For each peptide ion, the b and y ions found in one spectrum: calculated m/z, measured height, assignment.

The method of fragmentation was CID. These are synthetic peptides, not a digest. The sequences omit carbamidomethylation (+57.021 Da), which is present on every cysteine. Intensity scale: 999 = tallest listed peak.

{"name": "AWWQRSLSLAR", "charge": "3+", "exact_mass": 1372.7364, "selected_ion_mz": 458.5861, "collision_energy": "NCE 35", "peaks": {"246.156": [10, "y2"],"258.124": [150, "b2"],"359.240": [20, "y3"],"364.685": [30, "b5^2"],"401.748": [40, "y7^2"],"408.201": [20, "b6^2"],"444.203": [20, "b3"],"446.272": [210, "y4"],"464.743": [20, "b7^2"],"465.778": [50, "y8^2"],"508.259": [20, "b8^2"],"559.356": [999, "y5"],"646.388": [10, "y6"],"651.857": [20, "y10^2"]}}

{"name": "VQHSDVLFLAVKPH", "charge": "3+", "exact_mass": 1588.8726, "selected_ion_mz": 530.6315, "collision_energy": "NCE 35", "peaks": {"156.077": [20, "y1"],"226.616": [20, "b4^2"],"228.134": [120, "b2"],"240.650": [10, "y4^2"],"253.130": [210, "y2"],"276.169": [80, "y5^2"],"332.711": [190, "y6^2"],"333.664": [60, "b6^2"],"365.193": [60, "b3"],"381.224": [150, "y3"],"390.206": [20, "b7^2"],"406.245": [150, "y7^2"],"452.225": [20, "b4"],"462.787": [40, "y8^2"],"463.740": [120, "b8^2"],"480.293": [470, "y4"],"512.321": [90, "y9^2"],"520.282": [70, "b9^2"],"551.330": [809, "y5"],"555.801": [70, "b10^2"],"567.252": [40, "b5"],"569.835": [20, "y10^2"],"605.335": [20, "b11^2"],"613.351": [160, "y11^2"],"664.414": [380, "y6"],"666.321": [120, "b6"],"669.382": [20, "b12^2"],"681.880": [999, "y12^2"],"717.909": [30, "b13^2"],"745.909": [20, "y13^2"],"779.405": [260, "b7"],"811.482": [130, "y7"],"924.567": [20, "y8"],"926.473": [320, "b8"],"1039.557": [40, "b9"],"1110.594": [50, "b10"],"1209.663": [10, "b11"]}}

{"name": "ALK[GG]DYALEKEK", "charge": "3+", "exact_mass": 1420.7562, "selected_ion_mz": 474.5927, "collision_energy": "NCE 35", "peaks": {"185.128": [50, "b2"],"276.155": [20, "y2"],"323.692": [90, "y5^2"],"359.211": [40, "y6^2"],"388.701": [10, "b6^2"],"404.250": [50, "y3"],"427.266": [60, "b3"],"440.742": [300, "y7^2"],"498.256": [170, "y8^2"],"533.293": [150, "y4"],"542.293": [90, "b4"],"573.811": [10, "b9^2"],"619.325": [999, "y9^2"],"638.333": [60, "b10^2"],"646.377": [180, "y5"],"675.867": [60, "y10^2"],"705.357": [30, "b5"],"717.414": [40, "y6"],"776.394": [70, "b6"],"880.477": [20, "y7"]}}

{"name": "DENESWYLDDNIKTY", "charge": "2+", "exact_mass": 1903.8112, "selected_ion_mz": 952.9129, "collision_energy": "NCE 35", "peaks": {"283.129": [80, "y2"],"359.120": [10, "b3"],"411.224": [310, "y3"],"488.162": [100, "b4"],"491.248": [10, "y8^2"],"524.308": [70, "y4"],"572.780": [50, "y9^2"],"575.194": [90, "b5"],"638.351": [80, "y5"],"665.819": [40, "y10^2"],"709.335": [210, "y11^2"],"753.378": [200, "y6"],"761.274": [190, "b6"],"773.857": [90, "y12^2"],"811.852": [120, "b13^2"],"830.878": [999, "y13^2"],"862.376": [639, "b14^2"],"868.405": [619, "y7"],"895.399": [430, "y14^2"],"924.337": [629, "b7"],"981.489": [509, "y8"],"1037.421": [290, "b8"],"1144.552": [689, "y9"],"1152.448": [150, "b9"],"1267.475": [90, "b10"],"1330.631": [220, "y10"],"1381.518": [100, "b11"],"1417.663": [230, "y11"],"1494.602": [679, "b12"],"1546.706": [50, "y12"],"1622.697": [230, "b13"],"1660.749": [50, "y13"]}}

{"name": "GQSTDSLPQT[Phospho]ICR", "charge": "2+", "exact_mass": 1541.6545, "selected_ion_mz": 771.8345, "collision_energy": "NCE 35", "peaks": {"273.119": [10, "b3"],"335.150": [190, "y2"],"427.683": [20, "y6^2"],"448.234": [40, "y3"],"484.225": [10, "y7^2"],"489.194": [50, "b5"],"527.741": [20, "y8^2"],"576.226": [30, "b6"],"585.255": [40, "y9^2"],"629.248": [60, "y4"],"635.779": [40, "y10^2"],"679.294": [100, "y11^2"],"689.310": [260, "b7"],"743.324": [230, "y12^2"],"757.306": [60, "y5"],"854.359": [999, "y6"],"914.421": [30, "b9"],"967.443": [100, "y7"],"1054.475": [90, "y8"],"1169.502": [30, "y9"],"1208.520": [40, "b11"],"1270.550": [40, "y10"],"1357.582": [10, "y11"],"1368.550": [10, "b12"]}}

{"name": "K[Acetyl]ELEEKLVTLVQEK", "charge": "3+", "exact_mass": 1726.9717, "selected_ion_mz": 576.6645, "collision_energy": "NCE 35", "peaks": {"271.645": [60, "b4^2"],"276.155": [20, "y2"],"300.155": [130, "b2"],"359.211": [70, "y6^2"],"400.213": [60, "b6^2"],"404.214": [60, "y3"],"408.745": [40, "y7^2"],"413.239": [80, "b3"],"456.755": [240, "b7^2"],"465.287": [30, "y8^2"],"503.282": [380, "y4"],"506.290": [270, "b8^2"],"529.334": [30, "y9^2"],"542.282": [160, "b4"],"556.814": [130, "b9^2"],"593.856": [170, "y10^2"],"613.356": [70, "b10^2"],"616.366": [240, "y5"],"658.377": [70, "y11^2"],"662.890": [30, "b11^2"],"671.325": [120, "b5"],"714.919": [549, "y12^2"],"717.414": [999, "y6"],"726.919": [30, "b12^2"],"779.440": [50, "y13^2"],"791.440": [10, "b13^2"],"799.420": [180, "b6"],"816.483": [270, "y7"],"912.504": [180, "b7"],"929.567": [70, "y8"],"1011.572": [90, "b8"]}}

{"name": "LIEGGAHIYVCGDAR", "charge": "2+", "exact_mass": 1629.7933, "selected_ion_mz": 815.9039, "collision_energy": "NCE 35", "peaks": {"246.156": [200, "y2"],"356.218": [10, "b3"],"413.239": [10, "b4"],"418.204": [70, "y4"],"470.261": [20, "b5"],"477.756": [10, "b9^2"],"527.290": [30, "b10^2"],"541.298": [50, "b6"],"545.759": [60, "y9^2"],"578.235": [210, "y5"],"581.277": [50, "y10^2"],"607.305": [20, "b11^2"],"609.788": [50, "y11^2"],"635.816": [10, "b12^2"],"638.299": [420, "y12^2"],"677.304": [250, "y6"],"678.357": [320, "b7"],"702.820": [470, "y13^2"],"728.848": [50, "b14^2"],"759.362": [110, "y14^2"],"791.441": [569, "b8"],"840.367": [999, "y7"],"953.451": [420, "y8"],"954.504": [340, "b9"],"1053.573": [200, "b10"],"1090.510": [470, "y9"],"1161.547": [80, "y10"],"1213.603": [80, "b11"],"1218.568": [40, "y11"],"1275.590": [130, "y12"],"1385.652": [739, "b13"],"1404.632": [70, "y13"],"1456.689": [80, "b14"]}}